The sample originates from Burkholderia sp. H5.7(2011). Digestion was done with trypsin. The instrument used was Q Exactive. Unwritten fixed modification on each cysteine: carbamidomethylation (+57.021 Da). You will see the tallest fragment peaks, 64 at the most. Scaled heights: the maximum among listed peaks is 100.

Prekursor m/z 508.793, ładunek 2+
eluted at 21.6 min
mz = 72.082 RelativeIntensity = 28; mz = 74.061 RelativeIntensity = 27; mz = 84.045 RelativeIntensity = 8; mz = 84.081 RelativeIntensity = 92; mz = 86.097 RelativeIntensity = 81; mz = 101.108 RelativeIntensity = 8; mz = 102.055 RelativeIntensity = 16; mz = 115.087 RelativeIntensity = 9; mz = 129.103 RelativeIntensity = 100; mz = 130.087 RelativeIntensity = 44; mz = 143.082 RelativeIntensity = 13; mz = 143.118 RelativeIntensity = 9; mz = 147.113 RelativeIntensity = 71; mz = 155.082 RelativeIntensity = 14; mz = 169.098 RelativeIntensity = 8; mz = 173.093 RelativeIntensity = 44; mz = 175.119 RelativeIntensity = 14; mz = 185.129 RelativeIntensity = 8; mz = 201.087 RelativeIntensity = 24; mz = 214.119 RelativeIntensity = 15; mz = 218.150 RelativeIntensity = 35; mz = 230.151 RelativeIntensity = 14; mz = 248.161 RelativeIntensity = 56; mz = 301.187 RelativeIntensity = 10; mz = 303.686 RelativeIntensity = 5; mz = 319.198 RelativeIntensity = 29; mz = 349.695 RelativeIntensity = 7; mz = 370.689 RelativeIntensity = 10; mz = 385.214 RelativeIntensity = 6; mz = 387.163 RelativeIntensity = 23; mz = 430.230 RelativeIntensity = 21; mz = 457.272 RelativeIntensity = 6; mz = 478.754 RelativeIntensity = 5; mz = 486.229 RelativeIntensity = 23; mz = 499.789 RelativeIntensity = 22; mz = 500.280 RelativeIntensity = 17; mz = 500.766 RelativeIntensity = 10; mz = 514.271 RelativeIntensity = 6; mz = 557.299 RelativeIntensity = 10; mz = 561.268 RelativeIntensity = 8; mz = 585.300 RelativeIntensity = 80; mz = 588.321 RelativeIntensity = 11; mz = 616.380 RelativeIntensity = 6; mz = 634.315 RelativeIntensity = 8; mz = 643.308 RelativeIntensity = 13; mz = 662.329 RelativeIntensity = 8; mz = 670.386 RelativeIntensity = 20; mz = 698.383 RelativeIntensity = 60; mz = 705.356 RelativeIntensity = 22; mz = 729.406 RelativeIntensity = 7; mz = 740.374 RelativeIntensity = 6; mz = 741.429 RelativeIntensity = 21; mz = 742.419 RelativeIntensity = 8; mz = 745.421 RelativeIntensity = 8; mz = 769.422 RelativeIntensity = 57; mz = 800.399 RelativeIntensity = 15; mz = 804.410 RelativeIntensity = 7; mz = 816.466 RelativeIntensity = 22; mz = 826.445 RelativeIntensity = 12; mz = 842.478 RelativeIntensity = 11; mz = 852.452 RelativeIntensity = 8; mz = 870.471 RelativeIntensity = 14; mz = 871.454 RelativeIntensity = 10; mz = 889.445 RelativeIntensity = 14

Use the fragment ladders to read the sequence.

Precursor neutral mass is 1015.571 Da (m/z 508.793, charge state 2+).

Here is the y series, read from the C-terminus and starting from water plus a proton (19.018):
y1 147.113: +128.095 = K
y2 248.161: +101.048 = T
y3 319.198: +71.037 = A
The gap from the last y ion to the whole peptide (MH+) is 697.38, which corresponds to an open gap

The b ladder begins at 1.007 (a proton) and is read from the N-terminus:
b? 387.163: +386.156 = an open gap
b? 486.229: +99.066 = V
b? 585.300: +99.071 = V
b? 698.383: +113.083 = L/I
b? 769.422: +71.039 = A
b? 870.471: +101.049 = T
Step from the final b ion to the whole peptide (MH+ - H2O): 128.10 = K

Reading, N- to C-terminus: [gap 386.156]VVLATK (unresolved stretches are given as masses). L = Leu or Ile.

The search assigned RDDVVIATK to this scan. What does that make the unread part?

- RDD: calculated 386.155, observed 386.156
Calculated mass 1015.566 Da; observed 1015.571 Da.

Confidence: near certain, 99%
Peak identities:
72.082: imm V
74.061: imm T
84.081: imm K-NH3
86.097: imm L/I
101.108: imm K
129.103: y1-H2O
130.087: y1-NH3
147.113: y1
155.082: int AT-H2O
173.093: int AT
185.129: int IA
230.151: y2-H2O
248.161: y2
301.187: y3-H2O
319.198: y3
349.695: b6^2+
385.214: b7^2+
387.163: b3
486.229: b4
499.789: prec-H2O^2+
500.280: prec-NH3^2+
585.300: b5
670.386: a6
698.383: b6
741.429: a7
769.422: b7
842.478: a8
852.452: b8-H2O
870.471: b8